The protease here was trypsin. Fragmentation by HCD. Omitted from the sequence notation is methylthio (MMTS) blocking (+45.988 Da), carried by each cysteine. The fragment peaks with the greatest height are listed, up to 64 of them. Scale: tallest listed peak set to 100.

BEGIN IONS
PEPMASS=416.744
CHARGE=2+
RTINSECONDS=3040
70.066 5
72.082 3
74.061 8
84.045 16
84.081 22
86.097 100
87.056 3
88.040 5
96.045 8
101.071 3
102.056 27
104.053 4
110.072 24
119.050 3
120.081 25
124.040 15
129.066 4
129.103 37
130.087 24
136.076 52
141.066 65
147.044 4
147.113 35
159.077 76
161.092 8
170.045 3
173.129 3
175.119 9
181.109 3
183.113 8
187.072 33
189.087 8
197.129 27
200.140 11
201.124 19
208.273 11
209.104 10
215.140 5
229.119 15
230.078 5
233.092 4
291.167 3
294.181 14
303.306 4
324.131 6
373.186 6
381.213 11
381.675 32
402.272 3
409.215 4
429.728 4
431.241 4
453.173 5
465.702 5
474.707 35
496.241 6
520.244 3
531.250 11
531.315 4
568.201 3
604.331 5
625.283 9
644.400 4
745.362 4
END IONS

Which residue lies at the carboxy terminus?
Lysine [K].

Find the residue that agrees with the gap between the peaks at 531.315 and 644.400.
Delta = 113.085; match: leucine or isoleucine (L/I) (residue mass 113.084).

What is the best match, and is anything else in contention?
TSIEVGVK (good)

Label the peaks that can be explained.
L/I immonium: 86.097
y(1)-H2O: 129.103
y(1): 147.113
E immonium: 102.056
y(1)-NH3: 130.087
K-NH3 immonium: 84.081
E-H2O immonium: 84.045
a(1): 74.061
a(2): 161.092
b(2): 189.087
y(6): 644.400
y(5): 531.315
V immonium: 72.082
y(4): 402.272

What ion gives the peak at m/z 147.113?
The annotation at m/z 147.113 is y(1), which stands for the last residue (K), charge 1+.